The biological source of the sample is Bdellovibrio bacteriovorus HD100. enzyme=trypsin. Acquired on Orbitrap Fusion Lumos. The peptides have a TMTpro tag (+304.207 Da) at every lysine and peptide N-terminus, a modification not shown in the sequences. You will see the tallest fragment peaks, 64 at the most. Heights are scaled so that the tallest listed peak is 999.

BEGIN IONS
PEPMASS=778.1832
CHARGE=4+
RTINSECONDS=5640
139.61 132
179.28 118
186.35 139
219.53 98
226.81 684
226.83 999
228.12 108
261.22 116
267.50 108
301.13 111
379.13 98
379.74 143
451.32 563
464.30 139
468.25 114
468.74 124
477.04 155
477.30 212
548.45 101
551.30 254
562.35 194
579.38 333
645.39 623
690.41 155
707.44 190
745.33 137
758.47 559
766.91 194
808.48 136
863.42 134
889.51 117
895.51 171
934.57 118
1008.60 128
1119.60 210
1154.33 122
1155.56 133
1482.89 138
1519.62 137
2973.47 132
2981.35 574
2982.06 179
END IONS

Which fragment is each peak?
451.32 = y1+ +K | 579.38 = y2+ +Q | 707.44 = y3+ +Q | 808.48 = y4+ +T | 895.51 = y5+ +S | 1008.60 = y6+ +L | 477.30 = b2+ +AT | 645.39 = b4+ +PA | 758.47 = b5+ +L | 889.51 = b6+ +M | 1119.60 = b8+ +TE | 562.35 = y2-NH3+ | 690.41 = y3-NH3+

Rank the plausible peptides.
ATPALMTEWNLLQQSLLSTQQK (confidence 99%)

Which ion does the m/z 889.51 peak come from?
m/z 889.51 is due to b6+, that is, the first 6 residues (ATPALM), charge 1+.

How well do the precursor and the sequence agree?
The calculated m/z is 778.1857, so the error is -3.3 ppm.

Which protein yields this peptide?
PilT twitching motility protein PilT (pilT, Q6MMW3), residues 39 to 60.

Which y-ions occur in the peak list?
y1, y2, y3, y4, y5 and y6.